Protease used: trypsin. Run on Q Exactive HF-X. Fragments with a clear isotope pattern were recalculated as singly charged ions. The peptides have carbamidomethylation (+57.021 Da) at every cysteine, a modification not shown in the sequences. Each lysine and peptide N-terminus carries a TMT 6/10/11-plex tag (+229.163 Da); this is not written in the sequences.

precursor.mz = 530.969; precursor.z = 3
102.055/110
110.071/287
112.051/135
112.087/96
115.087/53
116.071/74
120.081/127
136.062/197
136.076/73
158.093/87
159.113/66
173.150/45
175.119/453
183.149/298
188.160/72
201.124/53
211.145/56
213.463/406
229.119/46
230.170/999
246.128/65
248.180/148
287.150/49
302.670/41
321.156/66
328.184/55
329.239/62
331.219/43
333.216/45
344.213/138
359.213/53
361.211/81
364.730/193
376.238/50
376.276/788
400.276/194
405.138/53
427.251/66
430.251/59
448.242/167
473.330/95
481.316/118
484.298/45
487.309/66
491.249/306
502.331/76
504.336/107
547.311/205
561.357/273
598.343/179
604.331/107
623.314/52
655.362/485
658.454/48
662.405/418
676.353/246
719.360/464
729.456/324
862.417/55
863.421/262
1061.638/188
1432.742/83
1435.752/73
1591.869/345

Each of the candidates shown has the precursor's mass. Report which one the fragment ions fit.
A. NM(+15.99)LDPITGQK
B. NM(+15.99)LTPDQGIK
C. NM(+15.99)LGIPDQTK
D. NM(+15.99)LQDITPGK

A. Matched ions (b and y): 8 for A, 4 for B, 4 for C and 5 for D.

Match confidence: 0.99
Identified fragments: 376.276 y1, 504.336 y2, 561.357 y3, 662.405 y4, 344.213 b1, 491.249 b2, 604.331 b3, 719.360 b4, 487.309 y2-NH3, 427.251 b2-CH4SO, 655.362 b4-CH4SO, 230.170 intact tag